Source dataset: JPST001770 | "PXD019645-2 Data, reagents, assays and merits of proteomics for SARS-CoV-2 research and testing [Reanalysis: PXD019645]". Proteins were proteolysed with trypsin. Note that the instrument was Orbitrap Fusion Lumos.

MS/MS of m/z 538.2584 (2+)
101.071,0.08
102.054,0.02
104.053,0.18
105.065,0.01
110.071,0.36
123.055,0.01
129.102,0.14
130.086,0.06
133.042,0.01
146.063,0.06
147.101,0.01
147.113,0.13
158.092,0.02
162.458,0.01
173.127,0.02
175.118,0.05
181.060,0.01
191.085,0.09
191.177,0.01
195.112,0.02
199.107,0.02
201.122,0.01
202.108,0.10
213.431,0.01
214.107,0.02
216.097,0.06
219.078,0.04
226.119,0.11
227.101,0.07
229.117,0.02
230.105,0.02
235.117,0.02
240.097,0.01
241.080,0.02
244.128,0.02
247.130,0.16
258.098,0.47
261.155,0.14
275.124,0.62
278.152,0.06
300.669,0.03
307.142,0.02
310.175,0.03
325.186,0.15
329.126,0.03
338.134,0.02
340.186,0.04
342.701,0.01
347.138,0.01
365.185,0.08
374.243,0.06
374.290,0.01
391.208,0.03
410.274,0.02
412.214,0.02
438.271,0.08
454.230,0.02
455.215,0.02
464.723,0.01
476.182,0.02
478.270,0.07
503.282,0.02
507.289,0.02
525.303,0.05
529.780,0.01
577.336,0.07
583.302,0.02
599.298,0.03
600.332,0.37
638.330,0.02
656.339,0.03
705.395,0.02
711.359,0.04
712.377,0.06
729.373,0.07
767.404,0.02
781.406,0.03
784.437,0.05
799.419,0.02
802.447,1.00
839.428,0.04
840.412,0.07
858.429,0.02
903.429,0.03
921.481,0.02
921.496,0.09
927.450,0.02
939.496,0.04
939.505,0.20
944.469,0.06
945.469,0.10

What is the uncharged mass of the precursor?
A neutral mass of 1074.502 Da follows from (m/z − 1.00728) × 2.

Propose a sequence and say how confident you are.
{"MSQEPEINK": "secure"}

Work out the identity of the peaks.
y1 at 147.113; y2 at 261.155; y3 at 374.243; y4 at 503.282; y5 at 600.332; y5^2 at 300.669; y6 at 729.373; y8 at 944.469; b2 at 219.078; b3 at 347.138; b4 at 476.182; y1-H2O at 129.102; y1-NH3 at 130.086; y2-NH3 at 244.128; y5-NH3 at 583.302; y6-H2O at 711.359; y7-H2O at 839.428; y7-NH3 at 840.412; y8-NH3 at 927.450; b3-H2O at 329.126; a2 at 191.085; int(PEI) at 340.186; int(PEIN) at 454.230; immonium Q at 101.071; immonium E at 102.054; immonium M at 104.053